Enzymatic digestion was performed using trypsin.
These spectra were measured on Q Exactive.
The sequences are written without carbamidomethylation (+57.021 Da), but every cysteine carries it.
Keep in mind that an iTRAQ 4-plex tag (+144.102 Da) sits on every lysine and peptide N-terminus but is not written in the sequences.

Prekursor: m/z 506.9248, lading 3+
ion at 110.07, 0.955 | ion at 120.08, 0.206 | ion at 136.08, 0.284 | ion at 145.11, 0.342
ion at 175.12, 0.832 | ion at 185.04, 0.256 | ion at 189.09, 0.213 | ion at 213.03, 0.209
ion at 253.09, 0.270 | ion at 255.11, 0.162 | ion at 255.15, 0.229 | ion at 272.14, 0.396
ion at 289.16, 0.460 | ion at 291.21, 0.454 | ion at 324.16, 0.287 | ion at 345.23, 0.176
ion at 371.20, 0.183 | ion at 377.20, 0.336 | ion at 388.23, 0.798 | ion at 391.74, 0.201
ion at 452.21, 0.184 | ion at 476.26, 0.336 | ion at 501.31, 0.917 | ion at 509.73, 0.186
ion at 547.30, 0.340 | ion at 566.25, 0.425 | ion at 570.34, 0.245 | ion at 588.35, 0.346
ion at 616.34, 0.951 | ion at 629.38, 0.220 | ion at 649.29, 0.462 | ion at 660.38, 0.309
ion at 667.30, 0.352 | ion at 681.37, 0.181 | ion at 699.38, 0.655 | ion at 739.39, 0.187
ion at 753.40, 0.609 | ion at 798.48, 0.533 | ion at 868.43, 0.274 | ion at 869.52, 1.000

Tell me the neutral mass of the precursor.
A neutral mass of 1517.753 Da follows from (m/z − 1.00728) × 3.

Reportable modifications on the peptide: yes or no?
No, nothing to report.

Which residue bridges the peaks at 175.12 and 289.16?
The spacing comes out at 114.04. That corresponds to asparagine (N), residue mass 114.04.

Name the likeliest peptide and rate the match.
FCNTVHDIVNR (confidence 0.99)

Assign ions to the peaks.
y1 at 175.12, y2 at 289.16, y3 at 388.23, y4 at 501.31, y5 at 616.34, y6 at 753.40, y6++ at 377.20, b2 at 452.21, b3 at 566.25, b4 at 667.30, b7++ at 509.73, y2-NH3 at 272.14, y3-NH3 at 371.20, b4-H2O at 649.29, internal HD at 253.09, H immonium at 110.07, F immonium at 120.08, intact tag at 145.11